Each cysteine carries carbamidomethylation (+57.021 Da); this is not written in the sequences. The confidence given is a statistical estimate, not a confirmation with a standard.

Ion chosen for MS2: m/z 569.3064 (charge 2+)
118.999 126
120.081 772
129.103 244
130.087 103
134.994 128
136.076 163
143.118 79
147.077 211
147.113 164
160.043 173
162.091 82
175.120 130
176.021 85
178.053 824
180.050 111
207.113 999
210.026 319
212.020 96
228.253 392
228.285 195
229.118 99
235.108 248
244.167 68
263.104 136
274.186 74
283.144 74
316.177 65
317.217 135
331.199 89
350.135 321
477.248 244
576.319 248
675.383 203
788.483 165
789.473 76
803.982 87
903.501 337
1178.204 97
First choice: SFDLVVCGLK, highly likely, 90%
Modified residues: only the fixed ones
Error: +7.3 ppm
Share of listed intensity explained: 52%
Backbone bonds with an ion: 7 of 9
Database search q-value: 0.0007
Assignments:
a2	207.113
imm F	120.081
y8	903.501
b3	350.135
y5	576.319
b2	235.108
y4	477.248
y1-H2O	129.103
y6	675.383
y1	147.113
FD internal	263.104
y3	317.217
y1-NH3	130.087
DL internal	229.118

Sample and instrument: Sample: Temnothorax nylanderi. Protein cleavage by trypsin. For these measurements the instrument was Q Exactive HF and fragmentation was done by HCD.